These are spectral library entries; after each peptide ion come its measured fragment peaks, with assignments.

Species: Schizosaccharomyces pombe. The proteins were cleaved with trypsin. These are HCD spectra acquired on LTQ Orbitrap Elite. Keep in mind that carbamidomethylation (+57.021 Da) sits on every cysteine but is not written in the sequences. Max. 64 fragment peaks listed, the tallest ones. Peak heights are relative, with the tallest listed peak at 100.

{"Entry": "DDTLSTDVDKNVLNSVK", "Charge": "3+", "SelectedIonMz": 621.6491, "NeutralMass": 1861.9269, "mz": [129.102,157.133,159.091,173.091,185.055,185.128,187.144,203.066,213.086,215.139,231.061,268.164,284.103,286.103,286.176,304.112,314.097,332.108,339.200,351.004,399.188,410.695,427.186,518.266,538.961,544.275,558.321,560.336,609.637,609.967,610.299,612.309,615.645,615.836,616.321,659.403,665.334,666.362,667.858,683.348,700.861,709.877,723.583,723.892,724.399,757.400,766.419,773.448,781.415,781.906,808.427,816.944,818.369,838.927,874.453,885.422,889.098,939.427,956.450,957.439,1016.572,1057.495,1256.904,1447.286], "intensity": [2,9,9,3,9,8,6,15,3,7,27,4,6,4,5,5,10,20,5,3,5,4,4,5,11,3,4,8,3,6,8,4,27,8,6,4,7,16,3,4,5,100,2,7,10,4,48,7,10,6,5,39,4,4,4,17,3,4,5,5,3,9,3,4], "label": ["y1-H2O","","","","","","int TL-CO","a2","","int TL","b2","","","","","a3","b3-H2O","b3","","","","","b4-H2O","","","","y10 2+","y5","","","","","prec-H2O 3+","y11 2+","","y6","","y12 2+","","","","y13 2+","","","","","y14 2+","y7","","","y15-NH3 2+","y15 2+","","","y16 2+","","","","","","y9","","",""]}
Confidence: 99%

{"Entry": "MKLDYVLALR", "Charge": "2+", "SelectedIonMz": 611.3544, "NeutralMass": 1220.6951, "mz": [129.102,149.073,175.119,197.165,212.139,215.120,243.116,260.142,270.181,288.204,355.069,355.214,357.215,359.239,373.226,385.208,392.182,416.737,472.323,488.254,536.825,545.833,548.268,550.827,571.391,593.832,602.352,602.843,630.069,651.307,722.380,734.455,750.394,751.384,823.933,849.481,863.472,864.464,906.481,934.508,935.510,962.565,1090.657], "intensity": [63,1,5,1,1,4,4,32,4,2,4,4,1,5,17,2,1,1,10,12,1,27,1,2,13,2,3,5,1,4,1,21,5,2,1,44,2,1,1,1,1,100,5], "label": ["","","y1","","","","b2-NH3","b2","","y2","","b3-H2O","int KLD","y3","b3","","int LDY","","y4","b4","y9-H2O 2+","y9 2+","","","y5","","prec-H2O 2+","prec-NH3 2+","","","","y6","","","","y7","b7","","","b8","b8 isotope","y8","y9"]}
Confidence: 99%

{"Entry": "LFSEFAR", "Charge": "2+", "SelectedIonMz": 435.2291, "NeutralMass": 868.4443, "mz": [120.081,175.119,233.165,235.107,241.997,246.156,261.159,348.189,364.148,369.681,378.686,393.224,426.225,522.266,591.286,609.298,619.285,738.357,743.441,756.367], "intensity": [23,2,51,1,2,2,13,1,1,3,2,8,6,8,2,100,1,5,3,38], "label": ["imm(F)","y1","a2","int FS","","y2","b2","b3","int FSE","y6-H2O 2+","y6 2+","y3","prec-H2O 2+","y4","y5-H2O","y5","","y6-H2O","","y6"]}
Confidence: 99%

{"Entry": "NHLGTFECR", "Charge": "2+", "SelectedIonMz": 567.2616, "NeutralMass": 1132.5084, "mz": [131.082,159.076,175.118,207.087,223.155,224.114,235.083,251.150,252.109,284.166,299.135,332.693,335.150,347.181,348.165,365.193,373.219,381.218,421.214,422.214,470.271,501.238,503.766,510.240,515.233,541.230,549.742,550.236,558.258,558.749,560.617,560.954,561.283,575.804,611.262,622.611,631.945,632.281,637.609,637.953,660.954,664.376,669.972,670.296,670.629,675.632,680.974,684.294,684.640,690.297,690.635,690.976,691.330,699.307,712.302,722.657,761.426,769.329,799.372,850.367,882.414,892.399,956.421,999.426], "intensity": [6,7,4,3,2,7,28,4,86,2,3,5,10,4,5,33,5,10,2,4,11,2,7,25,10,13,15,22,12,55,3,3,2,2,6,2,3,3,4,3,3,16,2,2,2,2,3,4,3,2,5,4,2,3,8,4,5,100,5,3,83,2,3,2], "label": ["int GT-CO","int GT","y1","","int HL-CO","a2","b2-NH3","int HL","b2","","","","y2","b3-H2O","b3-NH3","b3","","","","b4","","y8-H2O 2+","","y8 2+","","","","","prec-H2O 2+","prec-NH3 2+","","","","","y4","","","","","","","","","","","","","","","","","","","","y5","","","y6","b7","","y7","","",""]}
Confidence: 99%